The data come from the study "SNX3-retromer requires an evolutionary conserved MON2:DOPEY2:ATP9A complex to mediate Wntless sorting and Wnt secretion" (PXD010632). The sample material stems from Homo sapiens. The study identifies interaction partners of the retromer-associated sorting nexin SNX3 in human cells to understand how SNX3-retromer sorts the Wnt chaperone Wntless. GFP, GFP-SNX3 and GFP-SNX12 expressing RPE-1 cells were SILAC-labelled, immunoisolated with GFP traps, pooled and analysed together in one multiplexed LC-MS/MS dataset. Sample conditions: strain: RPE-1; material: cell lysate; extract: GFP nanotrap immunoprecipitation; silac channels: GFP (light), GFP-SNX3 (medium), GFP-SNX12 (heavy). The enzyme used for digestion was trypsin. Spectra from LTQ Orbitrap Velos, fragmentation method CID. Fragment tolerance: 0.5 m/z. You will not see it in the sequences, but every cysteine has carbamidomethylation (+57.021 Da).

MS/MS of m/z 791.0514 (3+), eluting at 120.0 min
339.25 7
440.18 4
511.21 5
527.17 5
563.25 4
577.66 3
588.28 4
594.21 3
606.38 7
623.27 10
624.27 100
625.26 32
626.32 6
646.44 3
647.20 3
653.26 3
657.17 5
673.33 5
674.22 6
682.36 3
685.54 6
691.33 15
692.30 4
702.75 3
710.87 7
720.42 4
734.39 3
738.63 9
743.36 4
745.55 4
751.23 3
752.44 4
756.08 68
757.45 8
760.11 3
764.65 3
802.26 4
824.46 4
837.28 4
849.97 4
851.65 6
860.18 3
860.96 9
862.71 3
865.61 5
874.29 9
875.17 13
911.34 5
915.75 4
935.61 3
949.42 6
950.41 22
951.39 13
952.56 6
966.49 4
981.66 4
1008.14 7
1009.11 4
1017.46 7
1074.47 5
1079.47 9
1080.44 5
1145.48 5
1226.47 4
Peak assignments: y(3)+ +PGR(+10) (339.25); y(4)+ +T (440.18); y(6)+ +PS (624.27); y(8)+ +YY (950.41); y(9)+ +E (1079.47); y(10)+ +F (1226.47); b(8)+ (911.34); b(9)+ +Y (1074.47); b(10)+ +A (1145.48); b(14)++ (874.29); b(16)++ +PS (966.49); b(5)-NH3+ (623.27); y(6)+ iso1 (625.26); y(8)+ iso1 (951.39); y(9)+ iso1 (1080.44)
Candidate peptides: {"QK(+8)DFLDGVYAFEYYPSTPGR(+10)": "90%"}
Mods: a heavy SILAC label on K2 and a heavy SILAC label on R20; Formula: C98[13C]12H153N19[15N]6O33; Monoisotopic mass: 2370.1287 Da; Precursor mass error: +1.5 ppm; Share of listed intensity explained: 43%; Backbone bonds with an ion: 8 of 19; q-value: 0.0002; Residues whose order the peaks leave open: Q1-V8, P15-S16, P18-R20